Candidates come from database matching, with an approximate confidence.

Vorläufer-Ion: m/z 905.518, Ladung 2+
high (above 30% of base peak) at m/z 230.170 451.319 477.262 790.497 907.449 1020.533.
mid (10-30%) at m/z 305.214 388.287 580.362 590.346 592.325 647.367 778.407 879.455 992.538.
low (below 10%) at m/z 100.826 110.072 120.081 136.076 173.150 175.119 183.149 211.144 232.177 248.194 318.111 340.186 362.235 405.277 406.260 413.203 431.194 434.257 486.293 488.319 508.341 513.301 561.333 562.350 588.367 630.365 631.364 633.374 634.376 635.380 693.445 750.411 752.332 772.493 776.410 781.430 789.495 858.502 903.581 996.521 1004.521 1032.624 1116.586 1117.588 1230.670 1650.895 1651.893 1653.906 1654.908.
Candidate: [+304.2071]-GDLGMEIPIEK[+304.2071]
Confidence in the match: 99%
Mods: a TMTpro tag on the N-terminus and a TMTpro tag on K11 | Matched intensity: 73% | Backbone bonds with an ion: 10 of 10
Matched peaks: 183.15 -> internal-IP-CO; 211.14 -> internal-IP; 305.21 -> intact tag; 318.11 -> internal-GME; 340.19 -> internal-EIP; 362.24 -> b1+; 431.19 -> internal-LGME; 451.32 -> y1+; 477.26 -> b2+; 562.35 -> a3+; 580.36 -> y2+; 590.35 -> b3+; 647.37 -> b4+; 693.45 -> y3+; 750.41 -> a5+; 772.49 -> y4-H2O+; 778.41 -> b5+; 790.50 -> y4+; 879.46 -> a6+; 903.58 -> y5+; 907.45 -> b6+; 992.54 -> a7+; 1020.53 -> b7+; 1032.62 -> y6+; 1117.59 -> b8+; 1230.67 -> b9+

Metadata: The sample originates from Arabidopsis thaliana. Nine-day-old seedlings were lysed in SDT buffer, digested with trypsin by FASP, and 100 µg peptides per sample were TMT-labelled. The pooled peptides were fractionated and analysed by LC-MS/MS on a Q Exactive HF. Digested with trypsin. Data were collected with HCD fragmentation on Q Exactive HF.